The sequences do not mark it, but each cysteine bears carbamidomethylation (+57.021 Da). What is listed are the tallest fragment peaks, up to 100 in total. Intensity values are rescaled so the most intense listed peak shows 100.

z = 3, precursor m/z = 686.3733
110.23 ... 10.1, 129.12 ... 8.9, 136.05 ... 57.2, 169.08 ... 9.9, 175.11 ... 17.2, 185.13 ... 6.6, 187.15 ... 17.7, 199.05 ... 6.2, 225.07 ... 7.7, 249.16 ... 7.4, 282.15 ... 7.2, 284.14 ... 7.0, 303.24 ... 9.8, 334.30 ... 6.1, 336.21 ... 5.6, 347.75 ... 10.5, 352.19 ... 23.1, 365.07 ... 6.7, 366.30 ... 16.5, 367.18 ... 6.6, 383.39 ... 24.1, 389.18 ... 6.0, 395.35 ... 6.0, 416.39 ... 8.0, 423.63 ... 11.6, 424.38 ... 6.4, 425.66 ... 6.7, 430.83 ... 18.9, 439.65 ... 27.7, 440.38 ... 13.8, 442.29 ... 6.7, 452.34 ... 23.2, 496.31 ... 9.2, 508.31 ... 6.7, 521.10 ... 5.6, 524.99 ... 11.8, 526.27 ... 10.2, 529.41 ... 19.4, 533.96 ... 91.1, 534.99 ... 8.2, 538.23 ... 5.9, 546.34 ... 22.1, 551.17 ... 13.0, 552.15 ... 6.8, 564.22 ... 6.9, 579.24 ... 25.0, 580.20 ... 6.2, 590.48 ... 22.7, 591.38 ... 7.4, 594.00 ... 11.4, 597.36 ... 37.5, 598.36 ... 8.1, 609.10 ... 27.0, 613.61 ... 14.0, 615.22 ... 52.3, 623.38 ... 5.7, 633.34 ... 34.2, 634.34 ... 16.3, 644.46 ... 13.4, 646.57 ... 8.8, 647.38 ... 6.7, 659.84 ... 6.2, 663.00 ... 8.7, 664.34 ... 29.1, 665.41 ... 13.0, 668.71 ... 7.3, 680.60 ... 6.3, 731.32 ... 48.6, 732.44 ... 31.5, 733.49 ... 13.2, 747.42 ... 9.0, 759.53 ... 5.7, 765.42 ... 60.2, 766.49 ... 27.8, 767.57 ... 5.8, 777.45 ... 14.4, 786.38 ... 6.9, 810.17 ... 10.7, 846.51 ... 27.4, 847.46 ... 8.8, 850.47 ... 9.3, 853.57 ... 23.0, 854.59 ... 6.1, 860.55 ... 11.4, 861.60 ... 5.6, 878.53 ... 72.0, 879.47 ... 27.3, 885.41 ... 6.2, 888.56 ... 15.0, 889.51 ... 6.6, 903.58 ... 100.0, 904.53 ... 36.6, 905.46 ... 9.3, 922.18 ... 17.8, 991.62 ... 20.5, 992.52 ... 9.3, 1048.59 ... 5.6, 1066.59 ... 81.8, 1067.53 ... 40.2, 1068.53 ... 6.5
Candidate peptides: {"TLHSSAPALIYGDSDLIKR": "almost certain, 99%"}
Mods: none
Elemental formula: C91H149N25O29
Mass error: +1.3 ppm
Share of listed intensity explained: 64%
Backbone bonds with an ion: 17 of 18
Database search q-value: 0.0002
Protein: Ribonuclease E (rne, A0ABU5LQ99)
Order taken from the database: T1-L2
Explained peaks:
Imm-H 110.23
Imm-Y 136.05
y1 175.11
a2 187.15
y2 303.24
b3-H2O 334.30
b7^2 347.75
b3 352.19
y6^2 366.30
b8^2 383.39
y3 416.39
b9-H2O^2 430.83
y8^2 452.34
b10^2 496.31
b5-H2O 508.31
y9-H2O^2 524.99
b5 526.27
y4 529.41
y9^2 533.96
y10^2 590.48
b6 597.36
b6+i 598.36
y17^3 615.22
y5 644.46
y13^2 or y6 731.32
b8-H2O 747.42
b8 765.42
y15^2 810.17
y7 846.51
y7+i 847.46
y16^2 853.57
b9-H2O 860.55
b9-H2O+i 861.60
b9 878.53
b9+i 879.47
y8 903.58
y8+i 904.53
y17^2 922.18
b10 991.62
b10+i 992.52
y9-H2O 1048.59
y9 1066.59
y9+i 1067.53

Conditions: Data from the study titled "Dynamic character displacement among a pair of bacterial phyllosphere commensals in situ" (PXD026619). The study covers Rhizobium sp. Leaf68 and Sphingomonas sp. Leaf257. Peptides were produced with trypsin as the protease. Acquired on Orbitrap Fusion with HCD. Low-resolution MS/MS; allow 0.5 m/z on fragment masses.